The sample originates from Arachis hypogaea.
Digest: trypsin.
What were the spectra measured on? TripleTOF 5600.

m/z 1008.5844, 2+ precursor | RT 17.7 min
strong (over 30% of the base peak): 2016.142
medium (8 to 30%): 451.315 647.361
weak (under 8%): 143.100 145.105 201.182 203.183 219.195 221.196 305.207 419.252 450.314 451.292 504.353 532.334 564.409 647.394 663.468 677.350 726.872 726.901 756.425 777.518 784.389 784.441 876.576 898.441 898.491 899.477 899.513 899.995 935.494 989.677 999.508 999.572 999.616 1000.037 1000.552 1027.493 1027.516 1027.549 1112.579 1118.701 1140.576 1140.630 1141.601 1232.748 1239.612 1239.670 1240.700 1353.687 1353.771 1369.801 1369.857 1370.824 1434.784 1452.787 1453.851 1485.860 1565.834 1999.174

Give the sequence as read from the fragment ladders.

The precursor ion (m/z 1008.5844, charge 2+) has a neutral mass of 2015.154 Da.

Take water plus a proton (19.018) as the start and read the y series from the C-terminus:
y1 451.315: +432.297 = K(+304.21)
y2 564.409: +113.094 = L/I
y3 663.468: +99.059 = V
y4 777.518: +114.050 = N
y5 876.576: +99.058 = V
y6 989.677: +113.101 = L/I
y7 1118.701: +129.024 = E
y8 1232.748: +114.047 = N
y9 1369.801: +137.053 = H
What remains between the final y ion and the whole peptide (MH+)? 646.36 = a stretch that the mass alone does not identify

Start at 1.007 (a proton) and follow the b series from the N-terminus:
b1 419.252: +418.245 = N with the terminal +304.21
b2 532.334: +113.082 = L/I
b3 647.361: +115.027 = D
b? 1027.516: +380.155 = a stretch that the mass alone does not identify
b? 1239.670: +212.154 = a gap, perhaps L/I + V
b? 1452.787: +213.117 = a gap, perhaps G + R, or N + V
What is left from the last b ion to MH+ less water: 545.36 = a stretch that the mass alone does not identify

The sequence assigned to this spectrum is [iTRAQ8plex]-NIDHNEIVNVIK[iTRAQ8plex], and its computed mass is 2015.162 Da. The mass differences alone cannot distinguish L from I.

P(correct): 0.99
Ion assignments:
b1	419.252
y1	451.315
a2	504.353
b2	532.334
y2	564.409
b3	647.361
y3	663.468
b9++	677.350
b10++	726.901
a4	756.425
y4	777.518
b4	784.441
y5	876.576
y6	989.677
a6	999.508
prec-H2O++	999.572
b6	1027.516
y7	1118.701
b7	1140.576
y8	1232.748
b8	1239.670
b9	1353.687
y9	1369.801
b10-H2O	1434.784
b10	1452.787
b11	1565.834